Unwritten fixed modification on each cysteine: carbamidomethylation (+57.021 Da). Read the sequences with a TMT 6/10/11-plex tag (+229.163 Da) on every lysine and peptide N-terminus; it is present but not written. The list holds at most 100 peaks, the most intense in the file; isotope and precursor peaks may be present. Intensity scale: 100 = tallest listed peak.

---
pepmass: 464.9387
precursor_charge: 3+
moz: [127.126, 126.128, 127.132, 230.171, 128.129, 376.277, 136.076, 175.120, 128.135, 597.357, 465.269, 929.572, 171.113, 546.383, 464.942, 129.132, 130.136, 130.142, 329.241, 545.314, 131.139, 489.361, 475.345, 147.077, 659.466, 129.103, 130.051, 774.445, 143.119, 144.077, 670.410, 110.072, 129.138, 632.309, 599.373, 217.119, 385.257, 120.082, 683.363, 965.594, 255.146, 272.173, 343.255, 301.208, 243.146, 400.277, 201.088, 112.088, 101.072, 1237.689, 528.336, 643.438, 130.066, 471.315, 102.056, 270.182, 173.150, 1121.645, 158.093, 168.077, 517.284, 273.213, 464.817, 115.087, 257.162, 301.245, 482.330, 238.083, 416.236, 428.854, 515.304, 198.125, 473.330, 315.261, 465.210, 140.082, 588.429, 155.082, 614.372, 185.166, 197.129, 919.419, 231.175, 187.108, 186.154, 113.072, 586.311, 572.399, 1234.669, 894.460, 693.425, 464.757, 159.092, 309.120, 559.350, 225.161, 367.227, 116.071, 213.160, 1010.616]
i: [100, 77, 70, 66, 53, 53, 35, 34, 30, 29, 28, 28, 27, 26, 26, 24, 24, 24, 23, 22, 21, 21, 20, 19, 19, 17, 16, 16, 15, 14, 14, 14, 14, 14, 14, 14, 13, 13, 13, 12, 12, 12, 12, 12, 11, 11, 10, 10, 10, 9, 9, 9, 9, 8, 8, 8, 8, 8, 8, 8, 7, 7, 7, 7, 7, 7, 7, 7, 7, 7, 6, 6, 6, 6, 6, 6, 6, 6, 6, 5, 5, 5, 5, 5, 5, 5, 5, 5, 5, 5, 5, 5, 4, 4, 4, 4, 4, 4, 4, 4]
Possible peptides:
* IRPNPWQPR	very likely
PTMs: only the fixed ones
Calculated mass: 1391.7989 Da
Error: -3.3 ppm
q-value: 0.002
From protein: ParB/RepB/Spo0J family partition protein (parB, Q7WWW7)
Location: 66-74
Species: Cupriavidus necator
Precursor neutral mass: 1391.794 Da
Order taken from the database: P3-N4, W6-Q7
Ion assignments: 101.072 [imm Q], 112.088 [imm R-NH3], 126.128 [tag reporter], 127.126 [tag reporter], 127.132 [tag reporter], 128.129 [tag reporter], 128.135 [tag reporter], 129.132 [tag reporter], 129.138 [tag reporter], 130.136 [tag reporter], 130.142 [tag reporter], 131.139 [tag reporter], 158.093 [y1-NH3], 159.092 [imm W], 175.120 [y1], 230.171 [cleaved tag], 231.175 [cleaved tag isotope], 255.146 [y2-NH3], 272.173 [y2], 315.261 [a1], 343.255 [b1], 464.942 [precursor³⁺], 482.330 [b2-NH3], 586.311 [y4], 683.363 [y5], 693.425 [b4-NH3], 894.460 [y7], 1121.645 [b7]

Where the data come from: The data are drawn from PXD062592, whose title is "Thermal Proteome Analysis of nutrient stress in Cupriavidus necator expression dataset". organism=Cupriavidus necator H16. Experimental condition: strain: H16; material: cells. Cleaved with trypsin. MS instrument: Q Exactive. The software merged each recognised isotope cluster into one peak at charge 1.